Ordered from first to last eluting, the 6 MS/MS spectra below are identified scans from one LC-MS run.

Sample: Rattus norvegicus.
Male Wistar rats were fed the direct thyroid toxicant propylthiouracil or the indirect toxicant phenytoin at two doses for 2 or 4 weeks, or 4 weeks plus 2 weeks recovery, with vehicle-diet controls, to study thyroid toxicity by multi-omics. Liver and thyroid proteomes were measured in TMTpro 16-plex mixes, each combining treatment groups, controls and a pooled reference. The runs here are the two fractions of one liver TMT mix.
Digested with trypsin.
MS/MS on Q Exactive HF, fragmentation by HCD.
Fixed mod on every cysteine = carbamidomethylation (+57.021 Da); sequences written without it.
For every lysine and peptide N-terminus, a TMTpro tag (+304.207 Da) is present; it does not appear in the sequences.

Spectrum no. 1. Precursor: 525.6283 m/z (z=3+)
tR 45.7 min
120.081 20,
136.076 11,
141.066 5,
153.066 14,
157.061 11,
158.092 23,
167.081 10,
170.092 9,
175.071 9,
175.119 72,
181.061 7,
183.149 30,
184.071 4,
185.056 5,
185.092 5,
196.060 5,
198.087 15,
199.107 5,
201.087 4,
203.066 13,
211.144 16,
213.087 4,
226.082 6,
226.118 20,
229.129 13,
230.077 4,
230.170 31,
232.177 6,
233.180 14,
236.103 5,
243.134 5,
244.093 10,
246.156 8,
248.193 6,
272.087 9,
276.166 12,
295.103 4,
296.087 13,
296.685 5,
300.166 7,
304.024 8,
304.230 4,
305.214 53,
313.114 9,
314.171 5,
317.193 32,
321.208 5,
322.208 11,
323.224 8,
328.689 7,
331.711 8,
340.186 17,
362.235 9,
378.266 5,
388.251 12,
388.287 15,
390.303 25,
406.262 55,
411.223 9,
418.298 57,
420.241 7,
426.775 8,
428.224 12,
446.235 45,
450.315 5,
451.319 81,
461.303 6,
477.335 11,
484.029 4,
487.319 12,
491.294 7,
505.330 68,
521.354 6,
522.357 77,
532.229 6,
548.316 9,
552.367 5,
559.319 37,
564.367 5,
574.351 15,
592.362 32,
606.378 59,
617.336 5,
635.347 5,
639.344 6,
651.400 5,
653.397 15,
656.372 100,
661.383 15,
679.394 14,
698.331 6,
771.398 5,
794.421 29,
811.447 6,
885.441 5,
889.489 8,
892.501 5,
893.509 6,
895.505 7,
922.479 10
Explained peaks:
m/z 305.214: intact tag
m/z 378.266: a1
m/z 406.262: b1
m/z 451.319: y1
m/z 477.335: a2
m/z 487.319: b2-H2O
m/z 505.330: b2
m/z 522.357: y2
m/z 564.367: a3
m/z 574.351: b3-H2O
m/z 592.362: b3
m/z 651.400: a4
m/z 653.397: y3
m/z 661.383: b4-H2O
m/z 679.394: b4
m/z 794.421: b5
m/z 922.479: b6
Plausible peptides:
  TVSSDQMAK: 0.99
Formula: C54[13C]14H117N13[15N]4O22S | Theoretical neutral mass: 1573.8631 Da | Bond coverage: 8 of 8 | Source protein: Carbonic anhydrase 3 (Ca3, P14141) | Species: Rattus norvegicus

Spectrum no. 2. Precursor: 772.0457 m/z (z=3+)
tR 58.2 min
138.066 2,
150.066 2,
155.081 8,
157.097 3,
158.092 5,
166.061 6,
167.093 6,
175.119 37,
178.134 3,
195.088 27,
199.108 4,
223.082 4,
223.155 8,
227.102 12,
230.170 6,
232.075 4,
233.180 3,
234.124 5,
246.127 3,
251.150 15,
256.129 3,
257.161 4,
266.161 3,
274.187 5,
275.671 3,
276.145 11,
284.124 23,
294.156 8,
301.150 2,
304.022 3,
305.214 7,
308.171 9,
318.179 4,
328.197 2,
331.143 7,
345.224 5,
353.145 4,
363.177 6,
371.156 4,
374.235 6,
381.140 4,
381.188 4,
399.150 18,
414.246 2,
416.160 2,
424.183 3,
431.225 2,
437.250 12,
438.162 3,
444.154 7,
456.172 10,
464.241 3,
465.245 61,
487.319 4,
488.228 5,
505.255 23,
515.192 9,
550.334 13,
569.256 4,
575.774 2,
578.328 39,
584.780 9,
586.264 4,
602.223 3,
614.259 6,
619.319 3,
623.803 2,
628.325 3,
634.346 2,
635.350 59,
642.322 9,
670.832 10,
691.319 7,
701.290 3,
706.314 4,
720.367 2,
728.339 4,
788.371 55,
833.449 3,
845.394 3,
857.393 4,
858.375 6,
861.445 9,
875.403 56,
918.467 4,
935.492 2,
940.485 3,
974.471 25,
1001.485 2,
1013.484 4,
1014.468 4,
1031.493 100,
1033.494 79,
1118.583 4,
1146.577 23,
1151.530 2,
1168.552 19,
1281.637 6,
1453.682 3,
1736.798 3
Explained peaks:
m/z 155.081: int GP
m/z 157.097: int GV
m/z 158.092: y1-NH3
m/z 167.093: int HG-CO
m/z 175.119: y1
m/z 195.088: int HG
m/z 199.108: int PE-CO
m/z 223.155: int LH-CO
m/z 227.102: int PE
m/z 232.075: int CA
m/z 251.150: int LH
m/z 257.161: y2-NH3
m/z 274.187: y2
m/z 284.124: int GPE
m/z 294.156: int HGV
m/z 305.214: intact tag
m/z 308.171: int LHG
m/z 328.197: y3-NH3
m/z 331.143: int CAV
m/z 345.224: y3
m/z 371.156: int SPGE
m/z 381.188: int HGVS
m/z 399.150: int PEGD
m/z 437.250: a1
m/z 444.154: int PGEC
m/z 465.245: b1
m/z 488.228: y4-NH3
m/z 505.255: y4
m/z 515.192: int PGECA
m/z 550.334: a2
m/z 575.774: y11-H2O(2+)
m/z 578.328: b2
m/z 584.780: y11(2+)
m/z 614.259: int PGECAV
m/z 635.350: b3
m/z 642.322: b9(2+)
m/z 670.832: b10(2+)
m/z 691.319: y6
m/z 720.367: b11(2+)
m/z 788.371: y7
m/z 833.449: a5
m/z 857.393: y8-H2O
m/z 858.375: y8-NH3
m/z 861.445: b5
m/z 875.403: y8
m/z 918.467: b6
m/z 974.471: y9
m/z 1013.484: y10-H2O
m/z 1014.468: y10-NH3
m/z 1031.493: y10
m/z 1033.494: b7
m/z 1118.583: a8
m/z 1146.577: b8
m/z 1151.530: y11-NH3
m/z 1168.552: y11
m/z 1281.637: y12
m/z 1453.682: y14
m/z 1736.798: y17
Plausible peptides:
  CIGPEGDLHGVSPGECAVR: 0.99
Formula: C90[13C]7H157N27[15N]2O32S2 | Theoretical neutral mass: 2313.1166 Da | Bond coverage: 16 of 18

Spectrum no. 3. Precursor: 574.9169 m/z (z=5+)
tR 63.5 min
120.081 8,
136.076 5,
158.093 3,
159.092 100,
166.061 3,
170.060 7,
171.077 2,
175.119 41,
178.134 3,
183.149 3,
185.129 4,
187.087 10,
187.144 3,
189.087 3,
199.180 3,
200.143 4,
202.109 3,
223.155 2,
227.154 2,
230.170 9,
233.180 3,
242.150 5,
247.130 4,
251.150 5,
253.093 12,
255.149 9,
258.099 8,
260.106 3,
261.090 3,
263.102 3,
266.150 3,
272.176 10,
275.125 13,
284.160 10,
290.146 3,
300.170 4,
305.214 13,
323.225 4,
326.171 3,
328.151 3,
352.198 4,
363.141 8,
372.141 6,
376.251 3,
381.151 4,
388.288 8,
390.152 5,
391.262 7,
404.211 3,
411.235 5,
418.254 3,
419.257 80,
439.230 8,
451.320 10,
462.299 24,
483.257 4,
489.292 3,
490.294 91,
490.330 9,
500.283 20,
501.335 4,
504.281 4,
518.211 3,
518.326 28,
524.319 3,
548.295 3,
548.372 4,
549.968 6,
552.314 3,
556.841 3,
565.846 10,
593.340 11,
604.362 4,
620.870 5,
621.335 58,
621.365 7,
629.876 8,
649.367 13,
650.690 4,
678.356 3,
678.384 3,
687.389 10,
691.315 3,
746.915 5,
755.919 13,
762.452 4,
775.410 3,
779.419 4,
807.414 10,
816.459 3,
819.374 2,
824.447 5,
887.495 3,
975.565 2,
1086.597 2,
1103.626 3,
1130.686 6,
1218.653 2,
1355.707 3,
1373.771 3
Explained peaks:
m/z 158.093: y1-NH3
m/z 159.092: immonium W
m/z 171.077: int ST-H2O
m/z 175.119: y1
m/z 189.087: int ST
m/z 223.155: int IH-CO
m/z 247.130: int HH-CO
m/z 251.150: int IH
m/z 253.093: int HD
m/z 272.176: int WL-CO
m/z 275.125: int HH
m/z 290.146: y2
m/z 300.170: int WL
m/z 305.214: intact tag
m/z 326.171: int PLD
m/z 352.198: int TIH
m/z 381.151: int HDQ
m/z 390.152: int HHD
m/z 391.262: a1
m/z 419.257: b1
m/z 439.230: int STIH
m/z 462.299: a2
m/z 483.257: y4-NH3
m/z 490.294: b2
m/z 500.283: y4
m/z 504.281: y10(3+)
m/z 518.211: int HHDQ
m/z 549.968: y11(3+)
m/z 556.841: y7-H2O(2+)
m/z 565.846: y7(2+)
m/z 593.340: a3
m/z 620.870: y8-H2O(2+)
m/z 621.335: b3
m/z 621.365: y8-NH3(2+)
m/z 629.876: y8(2+)
m/z 678.384: y9-H2O(2+)
m/z 687.389: y9(2+)
m/z 746.915: y10-H2O(2+)
m/z 755.919: y10(2+)
m/z 779.419: a4
m/z 807.414: b4
m/z 824.447: y11(2+)
m/z 1130.686: y7
m/z 1373.771: y9
Plausible peptides:
  NAMWLSTIHHDQPTKPLDR with an M+2 precursor: 0.99
Formula: C115[13C]14H204N32[15N]4O35S | Theoretical neutral mass: 2867.5362 Da | Bond coverage: 12 of 18

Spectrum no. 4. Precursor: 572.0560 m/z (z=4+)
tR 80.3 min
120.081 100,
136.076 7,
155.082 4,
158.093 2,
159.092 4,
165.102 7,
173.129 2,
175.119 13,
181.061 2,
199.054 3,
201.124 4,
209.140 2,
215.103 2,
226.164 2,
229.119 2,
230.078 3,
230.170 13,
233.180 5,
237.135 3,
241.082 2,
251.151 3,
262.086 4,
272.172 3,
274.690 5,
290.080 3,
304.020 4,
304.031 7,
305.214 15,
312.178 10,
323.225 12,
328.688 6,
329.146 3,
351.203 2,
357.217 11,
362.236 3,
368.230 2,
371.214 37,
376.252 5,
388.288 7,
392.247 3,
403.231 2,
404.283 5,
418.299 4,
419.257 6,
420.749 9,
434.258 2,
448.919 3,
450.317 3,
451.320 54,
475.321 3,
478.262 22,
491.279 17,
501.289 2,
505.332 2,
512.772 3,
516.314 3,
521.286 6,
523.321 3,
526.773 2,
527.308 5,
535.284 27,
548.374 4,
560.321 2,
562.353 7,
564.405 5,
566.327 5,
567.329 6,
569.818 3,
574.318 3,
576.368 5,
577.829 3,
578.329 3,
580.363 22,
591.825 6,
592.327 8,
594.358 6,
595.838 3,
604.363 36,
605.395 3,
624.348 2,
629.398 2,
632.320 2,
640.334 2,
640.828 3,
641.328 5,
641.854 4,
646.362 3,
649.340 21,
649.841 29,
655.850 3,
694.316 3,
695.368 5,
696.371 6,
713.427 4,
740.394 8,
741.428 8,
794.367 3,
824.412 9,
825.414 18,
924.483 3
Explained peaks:
m/z 120.081: immonium F
m/z 201.124: int ID-CO
m/z 209.140: int HV-CO
m/z 215.103: int VD
m/z 226.164: y1(2+)
m/z 229.119: int ID
m/z 230.078: int DN
m/z 237.135: int HV
m/z 251.151: int LH
m/z 262.086: int CE-CO
m/z 290.080: int CE
m/z 305.214: intact tag
m/z 329.146: int VDN
m/z 362.236: b1
m/z 371.214: b4(2+)
m/z 420.749: b5(2+)
m/z 451.320: y1
m/z 478.262: b6(2+)
m/z 491.279: b2
m/z 526.773: b7-NH3(2+)
m/z 535.284: b7(2+)
m/z 562.353: y2-H2O
m/z 576.368: a3
m/z 580.363: y2
m/z 591.825: b8(2+)
m/z 592.327: b8(2+)+i
m/z 604.363: b3
m/z 640.334: b9-H2O(2+)
m/z 640.828: b9-NH3(2+)
m/z 641.328: y13(3+)
m/z 649.340: b9(2+)
m/z 649.841: b9(2+)+i
m/z 713.427: a4
m/z 740.394: y3
m/z 741.428: b4
Plausible peptides:
  GELHVDNIDVFCEK with an M+2 precursor: 0.99
Formula: C88[13C]14H161N21[15N]4O31S | Theoretical neutral mass: 2282.1862 Da | Bond coverage: 12 of 13

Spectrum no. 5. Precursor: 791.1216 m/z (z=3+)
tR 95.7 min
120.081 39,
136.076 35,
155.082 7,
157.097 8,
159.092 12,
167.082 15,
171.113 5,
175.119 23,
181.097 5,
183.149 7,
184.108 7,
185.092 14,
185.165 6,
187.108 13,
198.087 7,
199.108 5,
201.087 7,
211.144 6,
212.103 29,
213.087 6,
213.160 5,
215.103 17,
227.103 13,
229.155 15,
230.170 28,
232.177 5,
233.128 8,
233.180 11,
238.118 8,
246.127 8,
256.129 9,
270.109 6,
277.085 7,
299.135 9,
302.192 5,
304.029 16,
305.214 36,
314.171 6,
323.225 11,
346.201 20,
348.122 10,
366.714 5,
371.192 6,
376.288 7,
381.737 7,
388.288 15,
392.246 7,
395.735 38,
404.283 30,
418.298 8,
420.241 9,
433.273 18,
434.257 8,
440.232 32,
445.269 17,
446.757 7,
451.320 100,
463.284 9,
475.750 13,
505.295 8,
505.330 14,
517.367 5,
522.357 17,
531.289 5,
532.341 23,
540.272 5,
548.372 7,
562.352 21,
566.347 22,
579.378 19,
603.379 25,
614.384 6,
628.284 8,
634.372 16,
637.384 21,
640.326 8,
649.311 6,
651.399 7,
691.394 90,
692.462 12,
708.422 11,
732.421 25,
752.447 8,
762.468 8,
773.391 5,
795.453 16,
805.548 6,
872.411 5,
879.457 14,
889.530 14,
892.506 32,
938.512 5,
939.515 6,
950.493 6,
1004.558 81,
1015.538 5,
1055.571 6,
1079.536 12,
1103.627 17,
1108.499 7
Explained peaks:
m/z 136.076: immonium Y
m/z 238.118: int PSA-H2O
m/z 256.129: int PSA
m/z 305.214: intact tag
m/z 314.171: int VVD
m/z 346.201: y4-NH3(2+)
m/z 371.192: int GVVD
m/z 376.288: a1
m/z 404.283: b1
m/z 446.757: y6(2+)
m/z 451.320: y1
m/z 505.330: b2
m/z 566.347: y2
m/z 634.372: b3
m/z 637.384: y3
m/z 691.394: b4
m/z 708.422: y4
m/z 795.453: y5
m/z 889.530: b6
m/z 892.506: y6
m/z 1004.558: b7
m/z 1055.571: y7
m/z 1103.627: b8
Plausible peptides:
  VTEGVVDVIVYPSAADK with an M+1 precursor: 0.99
Formula: C95[13C]14H178N20[15N]4O33 | Theoretical neutral mass: 2369.3339 Da | Bond coverage: 14 of 16

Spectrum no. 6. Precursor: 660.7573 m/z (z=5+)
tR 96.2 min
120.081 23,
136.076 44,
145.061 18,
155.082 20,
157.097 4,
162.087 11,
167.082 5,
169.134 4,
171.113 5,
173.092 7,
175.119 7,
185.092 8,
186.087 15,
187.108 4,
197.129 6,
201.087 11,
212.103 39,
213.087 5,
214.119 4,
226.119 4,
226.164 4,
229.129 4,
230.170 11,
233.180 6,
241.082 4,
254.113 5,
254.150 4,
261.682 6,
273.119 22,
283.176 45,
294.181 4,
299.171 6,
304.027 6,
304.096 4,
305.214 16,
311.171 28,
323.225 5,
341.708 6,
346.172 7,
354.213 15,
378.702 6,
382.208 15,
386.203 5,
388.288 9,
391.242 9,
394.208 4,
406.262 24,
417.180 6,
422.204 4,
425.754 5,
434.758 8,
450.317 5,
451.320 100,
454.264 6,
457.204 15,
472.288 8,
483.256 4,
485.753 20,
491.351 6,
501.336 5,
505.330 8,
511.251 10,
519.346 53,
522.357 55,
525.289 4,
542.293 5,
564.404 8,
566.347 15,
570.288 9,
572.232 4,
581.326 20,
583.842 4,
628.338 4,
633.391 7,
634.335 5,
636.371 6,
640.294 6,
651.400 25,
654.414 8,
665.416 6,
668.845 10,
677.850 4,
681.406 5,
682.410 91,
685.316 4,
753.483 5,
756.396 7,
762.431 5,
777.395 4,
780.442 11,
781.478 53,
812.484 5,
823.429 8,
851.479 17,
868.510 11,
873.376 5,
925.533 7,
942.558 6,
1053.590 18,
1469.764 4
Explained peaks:
m/z 136.076: immonium Y
m/z 145.061: int SG
m/z 155.082: int PG
m/z 157.097: int GV
m/z 167.082: int PS-H2O
m/z 169.134: int VP-CO
m/z 171.113: int IG
m/z 173.092: int AE-CO
m/z 185.092: int PS
m/z 186.087: int GQ
m/z 187.108: int VS
m/z 197.129: int VP
m/z 201.087: int AE
m/z 212.103: int PGG
m/z 213.087: int DP
m/z 214.119: int GGV
m/z 226.164: y1(2+)
m/z 254.150: int VPG
m/z 261.682: y2(2+)
m/z 273.119: int SGQ
m/z 299.171: int GQI
m/z 304.096: int GMD
m/z 305.214: intact tag
m/z 311.171: int VPGG
m/z 382.208: y4-NH3(2+)
m/z 386.203: int SGQI
m/z 406.262: b1
m/z 417.180: int IGMD
m/z 451.320: y1
m/z 457.204: int PSSGQ
m/z 491.351: a2
m/z 501.336: b2-H2O
m/z 505.330: y2-NH3
m/z 511.251: int PGGVAE
m/z 519.346: b2
m/z 522.357: y2
m/z 570.288: int PSSGQL
m/z 581.326: y9(2+)
m/z 633.391: y3-H2O
m/z 651.400: y3
m/z 654.414: a3
m/z 682.410: b3
m/z 753.483: a4
m/z 762.431: y4-H2O
m/z 780.442: y4
m/z 781.478: b4
m/z 851.479: y5
m/z 868.510: b5
m/z 925.533: b6
m/z 1053.590: b7
m/z 1469.764: b11
Plausible peptides:
  TIYVSGQIGMDPSSGQLVPGGVAEEAK with an M+1 precursor: 0.99
Formula: C132[13C]14H238N32[15N]4O47S | Theoretical neutral mass: 3297.7412 Da | Bond coverage: 14 of 26